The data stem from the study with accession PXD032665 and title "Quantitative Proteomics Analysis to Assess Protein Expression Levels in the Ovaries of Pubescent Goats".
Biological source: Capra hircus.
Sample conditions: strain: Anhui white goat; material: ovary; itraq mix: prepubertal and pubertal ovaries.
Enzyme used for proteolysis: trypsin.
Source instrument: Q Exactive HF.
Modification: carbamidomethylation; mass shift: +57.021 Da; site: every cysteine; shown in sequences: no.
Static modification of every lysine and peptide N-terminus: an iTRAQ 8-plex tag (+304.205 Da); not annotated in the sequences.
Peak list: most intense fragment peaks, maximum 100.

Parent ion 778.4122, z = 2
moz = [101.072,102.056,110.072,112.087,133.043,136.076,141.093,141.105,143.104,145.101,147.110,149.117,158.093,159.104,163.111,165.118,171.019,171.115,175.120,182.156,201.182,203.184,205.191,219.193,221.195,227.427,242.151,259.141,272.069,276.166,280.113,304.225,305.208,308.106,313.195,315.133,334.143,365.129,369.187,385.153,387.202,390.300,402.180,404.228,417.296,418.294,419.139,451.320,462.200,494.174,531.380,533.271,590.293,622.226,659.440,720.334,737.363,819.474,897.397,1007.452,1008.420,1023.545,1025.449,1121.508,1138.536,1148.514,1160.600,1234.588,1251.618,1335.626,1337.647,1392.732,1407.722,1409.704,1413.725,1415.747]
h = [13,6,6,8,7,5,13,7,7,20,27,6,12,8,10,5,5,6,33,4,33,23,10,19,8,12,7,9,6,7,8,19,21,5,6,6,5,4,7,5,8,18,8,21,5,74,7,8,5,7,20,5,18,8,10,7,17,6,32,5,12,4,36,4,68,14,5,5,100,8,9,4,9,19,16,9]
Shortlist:
1. LLQCFGEQTR | 0.99
Modifications: only the fixed ones; Elemental formula: C60[13C]7H110N19[15N]O20S; Precursor error: -2.1 ppm; Matched intensity: 50%; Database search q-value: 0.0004; Measured neutral mass: 1554.810 Da; Order not shown by the fragments: none
Peak identities:
418.294 b1
1138.536 y9
1025.449 y8
175.120 y1
897.397 y7
404.228 y3
531.380 b2
590.293 y5
390.300 a1
737.363 y6
101.072 immonium Q
1008.420 y8-NH3
158.093 y1-NH3
659.440 b3
259.141 y2-NH3
280.113 int CF-CO
112.087 immonium R-NH3
387.202 y3-NH3
402.180 int LQC
133.043 immonium C(cam)
369.187 y6^2
494.174 int CFGE
720.334 y6-NH3
242.151 int LQ
276.166 y2
102.056 immonium E
315.133 int GEQ
819.474 b4
308.106 int CF
1007.452 y8-H2O
533.271 y4
462.200 int FGEQ
334.143 int FGE
365.129 int CFG
1121.508 y9-NH3